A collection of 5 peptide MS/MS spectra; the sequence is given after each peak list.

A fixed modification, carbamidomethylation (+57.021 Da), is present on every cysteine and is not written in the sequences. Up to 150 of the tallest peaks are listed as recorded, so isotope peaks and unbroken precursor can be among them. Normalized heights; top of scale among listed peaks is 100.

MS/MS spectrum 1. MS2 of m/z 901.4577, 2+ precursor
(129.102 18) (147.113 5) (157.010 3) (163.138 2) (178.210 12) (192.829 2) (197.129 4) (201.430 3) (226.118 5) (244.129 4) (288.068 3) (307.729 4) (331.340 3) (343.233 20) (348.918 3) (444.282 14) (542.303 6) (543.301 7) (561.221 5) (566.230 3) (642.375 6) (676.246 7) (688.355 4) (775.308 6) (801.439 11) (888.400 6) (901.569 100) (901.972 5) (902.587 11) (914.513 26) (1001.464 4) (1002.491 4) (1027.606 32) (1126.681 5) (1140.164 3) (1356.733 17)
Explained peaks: 147.113 = y1 | 343.233 = y3 | 444.282 = y4 | 688.355 = y6 | 801.439 = y7 | 914.513 = y8 | 1027.606 = y9 | 1126.681 = y10 | 1356.733 = y12 | 561.221 = b5 | 676.246 = b6 | 775.308 = b7 | 888.400 = b8 | 1001.464 = b9 | 129.102 = y1-H2O | 197.129 = internal PV | 244.129 = internal DK
Peptide matches:
- SDDKDDVIIIEDTPVK, 0.99
Monoisotopic mass: 1800.8993 Da; Intensity explained: 50%; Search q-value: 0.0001

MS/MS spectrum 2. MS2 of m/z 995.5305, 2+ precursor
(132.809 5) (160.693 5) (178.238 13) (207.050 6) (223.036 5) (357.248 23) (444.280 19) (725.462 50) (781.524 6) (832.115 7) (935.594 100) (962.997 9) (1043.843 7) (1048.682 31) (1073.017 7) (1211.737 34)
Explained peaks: 357.248 = y3 | 444.280 = y4 | 725.462 = y7 | 935.594 = y9 | 1048.682 = y10 | 1211.737 = y11
Peptide matches:
- TSNFDDVYLPLPALSPLK, 0.90
Monoisotopic mass: 1989.0459 Da; Intensity explained: 79%; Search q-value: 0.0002

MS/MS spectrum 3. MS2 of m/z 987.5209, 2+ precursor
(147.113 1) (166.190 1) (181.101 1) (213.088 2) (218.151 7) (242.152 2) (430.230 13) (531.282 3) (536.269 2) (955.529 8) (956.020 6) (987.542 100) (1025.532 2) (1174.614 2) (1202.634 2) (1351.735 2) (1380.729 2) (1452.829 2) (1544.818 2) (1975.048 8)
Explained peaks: 147.113 = y1 | 218.151 = y2 | 430.230 = y4 | 531.282 = y5 | 1202.634 = b10 | 1544.818 = b13 | 536.269 = b9-H2O++ | 955.529 = p-CH4SO++ | 213.088 = internal PD | 242.152 = internal QL
Peptide matches:
- RQSM(+15.99)EQLSLIQITPDAK, 0.90
Monoisotopic mass: 1973.0252 Da; Intensity explained: 24%; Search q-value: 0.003

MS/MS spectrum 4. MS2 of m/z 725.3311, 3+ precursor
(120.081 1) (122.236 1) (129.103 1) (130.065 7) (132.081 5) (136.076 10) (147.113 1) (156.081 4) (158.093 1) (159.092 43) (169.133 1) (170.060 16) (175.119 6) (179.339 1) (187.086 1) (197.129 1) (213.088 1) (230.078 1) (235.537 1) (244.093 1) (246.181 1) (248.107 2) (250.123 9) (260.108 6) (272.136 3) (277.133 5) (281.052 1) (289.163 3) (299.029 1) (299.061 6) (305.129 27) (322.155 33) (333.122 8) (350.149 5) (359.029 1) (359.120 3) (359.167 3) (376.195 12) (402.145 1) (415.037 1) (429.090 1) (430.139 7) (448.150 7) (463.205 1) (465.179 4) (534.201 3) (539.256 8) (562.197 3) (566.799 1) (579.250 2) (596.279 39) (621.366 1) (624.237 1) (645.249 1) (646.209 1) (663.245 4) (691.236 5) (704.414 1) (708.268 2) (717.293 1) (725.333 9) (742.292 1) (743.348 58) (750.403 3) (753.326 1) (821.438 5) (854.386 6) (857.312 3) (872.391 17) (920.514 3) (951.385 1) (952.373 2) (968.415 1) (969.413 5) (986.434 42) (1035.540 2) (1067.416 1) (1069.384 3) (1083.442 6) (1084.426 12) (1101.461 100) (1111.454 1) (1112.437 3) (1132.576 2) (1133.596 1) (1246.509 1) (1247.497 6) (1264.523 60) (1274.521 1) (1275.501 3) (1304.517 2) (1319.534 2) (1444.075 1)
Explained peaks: 147.113 = y1 | 246.181 = y2 | 621.366 = y5 | 750.403 = y6 | 821.438 = y7 | 920.514 = y8 | 1035.540 = y9 | 1132.576 = y10 | 566.799 = y10++ | 129.103 = y1-H2O | 986.434 = y18-NH3++ | 158.093 = a2 | 725.333 = p+++ | 120.081 = immonium F
Peptide matches:
- ANPVEADDDDPDVAEVFEVK, 0.90
Monoisotopic mass: 2172.9699 Da; Intensity explained: 11%; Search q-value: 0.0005

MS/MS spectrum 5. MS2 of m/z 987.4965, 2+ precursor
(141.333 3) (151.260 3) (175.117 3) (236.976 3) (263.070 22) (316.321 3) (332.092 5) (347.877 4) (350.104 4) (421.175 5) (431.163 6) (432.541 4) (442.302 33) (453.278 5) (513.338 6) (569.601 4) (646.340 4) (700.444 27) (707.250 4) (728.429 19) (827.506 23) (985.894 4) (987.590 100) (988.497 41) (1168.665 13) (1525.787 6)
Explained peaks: 442.302 = y4 | 513.338 = y5 | 728.429 = y8 | 827.506 = y9 | 1168.665 = y12 | 263.070 = b2 | 350.104 = b3 | 707.250 = b6 | 332.092 = b3-H2O | 431.163 = b4-H2O
Peptide matches:
- M(+15.99)DSVEEVNNIVGSAAPVVK, 0.90
Monoisotopic mass: 1972.9776 Da; Intensity explained: 38%; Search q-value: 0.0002

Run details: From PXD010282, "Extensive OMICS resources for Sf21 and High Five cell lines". Species in the dataset: Spodoptera frugiperda and Trichoplusia ni. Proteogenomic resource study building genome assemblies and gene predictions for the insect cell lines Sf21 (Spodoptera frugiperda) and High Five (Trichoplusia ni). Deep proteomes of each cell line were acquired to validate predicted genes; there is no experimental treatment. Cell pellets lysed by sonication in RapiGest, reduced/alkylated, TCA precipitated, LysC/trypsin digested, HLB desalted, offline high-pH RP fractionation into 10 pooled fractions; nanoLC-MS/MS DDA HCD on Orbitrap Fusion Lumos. Protease used: trypsin. Where isotope peaks gave a fragment's charge, it was converted to its singly charged m/z.